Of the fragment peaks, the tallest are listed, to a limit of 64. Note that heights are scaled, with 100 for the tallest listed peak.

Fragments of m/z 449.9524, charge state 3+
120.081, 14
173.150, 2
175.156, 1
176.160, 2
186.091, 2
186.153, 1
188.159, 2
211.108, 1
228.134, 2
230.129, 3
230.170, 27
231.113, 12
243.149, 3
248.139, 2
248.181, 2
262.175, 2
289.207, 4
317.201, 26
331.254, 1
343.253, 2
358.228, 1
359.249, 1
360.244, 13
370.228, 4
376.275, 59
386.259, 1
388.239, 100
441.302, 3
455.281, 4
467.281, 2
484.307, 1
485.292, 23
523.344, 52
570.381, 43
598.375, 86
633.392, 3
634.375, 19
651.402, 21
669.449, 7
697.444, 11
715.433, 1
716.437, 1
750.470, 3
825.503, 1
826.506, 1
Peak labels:
- 120.081: imm. F
- 228.134: internal-VQ
- 230.170: whole tag
- 262.175: y2(2+)
- 289.207: a1
- 317.201: b1
- 359.249: y1-NH3
- 360.244: a2
- 370.228: b2-H2O
- 376.275: y1
- 388.239: b2
- 467.281: b3-H2O
- 485.292: b3
- 523.344: y2
- 570.381: a4
- 598.375: b4
- 633.392: y3-H2O
- 634.375: y3-NH3
- 651.402: y3
- 669.449: a5
- 697.444: b5
- 750.470: y4
- 825.503: b6
- 826.506: b6 13C
Candidate: [+229.1629]-SAPLVQFK[+229.1629]
Probability correct: 0.99
Calculated monoisotopic mass: 1346.8328 Da
Precursor error: +1.9 ppm
Intensity explained: 92%
Bond coverage: 7 of 7
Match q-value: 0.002
Residues whose order the peaks leave open: none

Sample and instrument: Taxon: Drosophila melanogaster. The sample: run type: fraction series; strain: w1118; material: thorax (skeletal muscle), male; mixed conditions: age 1 week and 8 weeks; fraction: 7. Protease used: trypsin. Data were collected with HCD fragmentation on Orbitrap Fusion.